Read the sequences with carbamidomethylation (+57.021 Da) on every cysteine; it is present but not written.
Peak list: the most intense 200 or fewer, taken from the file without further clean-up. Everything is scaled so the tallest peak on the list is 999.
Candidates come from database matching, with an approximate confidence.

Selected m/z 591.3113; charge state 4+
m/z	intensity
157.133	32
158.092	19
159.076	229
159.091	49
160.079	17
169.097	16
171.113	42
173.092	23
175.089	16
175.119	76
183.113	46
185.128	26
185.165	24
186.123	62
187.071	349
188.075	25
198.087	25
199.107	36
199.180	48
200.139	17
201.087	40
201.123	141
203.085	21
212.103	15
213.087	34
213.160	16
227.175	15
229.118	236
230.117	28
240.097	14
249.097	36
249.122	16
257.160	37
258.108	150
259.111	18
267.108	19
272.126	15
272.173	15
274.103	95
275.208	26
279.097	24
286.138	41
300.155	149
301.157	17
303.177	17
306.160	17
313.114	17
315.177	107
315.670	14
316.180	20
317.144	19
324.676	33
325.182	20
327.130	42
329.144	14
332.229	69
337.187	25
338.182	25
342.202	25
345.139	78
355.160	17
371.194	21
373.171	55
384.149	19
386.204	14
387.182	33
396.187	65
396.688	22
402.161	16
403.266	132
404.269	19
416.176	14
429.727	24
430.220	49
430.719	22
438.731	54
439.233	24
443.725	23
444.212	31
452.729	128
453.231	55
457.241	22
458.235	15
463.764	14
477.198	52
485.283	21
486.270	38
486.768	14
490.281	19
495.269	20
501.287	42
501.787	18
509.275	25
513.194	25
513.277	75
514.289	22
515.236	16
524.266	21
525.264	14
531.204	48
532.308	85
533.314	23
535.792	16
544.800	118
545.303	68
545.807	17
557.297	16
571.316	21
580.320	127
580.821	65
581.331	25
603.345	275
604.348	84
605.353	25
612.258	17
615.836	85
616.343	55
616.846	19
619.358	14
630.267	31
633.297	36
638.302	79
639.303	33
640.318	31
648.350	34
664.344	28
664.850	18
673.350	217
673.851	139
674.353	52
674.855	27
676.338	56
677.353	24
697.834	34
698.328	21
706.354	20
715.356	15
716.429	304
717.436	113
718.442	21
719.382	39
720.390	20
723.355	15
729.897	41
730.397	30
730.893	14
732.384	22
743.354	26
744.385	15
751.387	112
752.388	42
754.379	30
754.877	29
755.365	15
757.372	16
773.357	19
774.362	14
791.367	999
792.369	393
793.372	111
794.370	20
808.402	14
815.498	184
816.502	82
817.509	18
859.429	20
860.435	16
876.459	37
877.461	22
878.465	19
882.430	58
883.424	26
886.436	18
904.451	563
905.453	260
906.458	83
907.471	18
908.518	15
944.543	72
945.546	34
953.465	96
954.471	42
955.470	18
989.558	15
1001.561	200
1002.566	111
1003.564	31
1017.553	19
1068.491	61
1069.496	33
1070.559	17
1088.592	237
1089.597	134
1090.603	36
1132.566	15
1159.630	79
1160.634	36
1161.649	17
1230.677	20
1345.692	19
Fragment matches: IA-28 internal (157.133), b3^2 (158.092), b2 (159.076), b2 13C (160.079), PT-28 internal (171.113), AE-28 internal (173.092), IA internal (185.128), VI-28 internal (185.165), GK internal (186.123), DA internal (187.071), DA internal 13C (188.075), PT internal (199.107), LI-28 internal (199.180), AE internal (201.087), DL-28 internal (201.123), VI internal (213.160), LI internal (227.175), DL internal (229.118), AGK internal (257.160), DAA internal (258.108), DAA internal 13C (259.111), AEA internal (272.126), SGE internal (274.103), y2 (275.208), YD internal (279.097), GEV internal (286.138), IDA internal (300.155), IDA internal 13C (301.157), b3 (315.177), b3 13C (316.180), AEAG internal (329.144), y3 (332.229), DLI internal (342.202), DAAS internal (345.139), IDAA internal (371.194), SGEV internal (373.171), EAGK internal (386.204), b7-18^2 (387.182), b7^2 (396.187), b7^2 13C (396.688), y4 (403.266), y4 13C (404.269), b8-18^2 (443.725), b8-17^2 (444.212), b8^2 (452.729), b8^2 13C (453.231), y9-18^2 (463.764), PTYD internal (477.198), a5 (485.283), b5-18 (495.269), y10^2 (501.287), y10^2 13C (501.787), b9^2 (509.275), b5 (513.277), y5 (532.308), y5 13C (533.314), y11-18^2 (535.792), y11^2 (544.800), y11^2 13C (545.303), y11^2 13C2 (545.807), y12-18^2 (571.316), y12^2 (580.320), y12^2 13C (580.821), y6 (603.345), y6 13C (604.348), y6 13C2 (605.353), y13^2 (615.836), y13^2 13C (616.343), y13^2 13C2 (616.846), a6 (648.350), y14-18^2 (664.344), y14-18^2 13C (664.850), y14^2 (673.350), y14^2 13C (673.851), y14^2 13C2 (674.353), y14^2 13C3 (674.855), b6 (676.338), y7 (716.429), y7 13C (717.436), y7 13C2 (718.442), y15^2 (729.897), y15^2 13C (730.397), y15^2 13C2 (730.893), b7-18 (773.357), b7-18 13C (774.362), b7 (791.367), b7 13C (792.369), b7 13C2 (793.372), b7 13C3 (794.370), y8 (815.498), y8 13C (816.502), y8 13C2 (817.509), a8 (876.459), a8 13C (877.461), a8 13C2 (878.465), b8-18 (886.436), b8 (904.451), b8 13C (905.453), b8 13C2 (906.458), y9 (944.543), y9 13C (945.546), y10 (1001.561), y10 13C (1002.566), y10 13C2 (1003.564), y11 (1088.592), y11 13C (1089.597), y11 13C2 (1090.603), b10 (1132.566), y12 (1159.630), y12 13C (1160.634), y13 (1230.677), y14 (1345.692)
Ranked matches:
- GTRPTYDLIDAASGEVIAEAGKK (confident)
Modifications: none; Chemical formula: C102H168N28O36; Monoisotopic mass: 2361.2176 Da; Precursor error: -0.6 ppm; Share of listed intensity explained: 79%; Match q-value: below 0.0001; Protein: DNA-directed RNA polymerase subunit beta (rpoB, Q5LMQ5); Protein positions: 255-277; Species: Ruegeria pomeroyi; Neutral mass: 2361.216 Da

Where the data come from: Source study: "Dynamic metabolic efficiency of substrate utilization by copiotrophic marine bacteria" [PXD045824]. The study's record names Alteromonas macleodii and Ruegeria pomeroyi DSS-3. Experimental condition: strain: DSS-3; material: cells; medium: glucose + acetate. Digestion: trypsin. Mass spectrometer used: Orbitrap Fusion.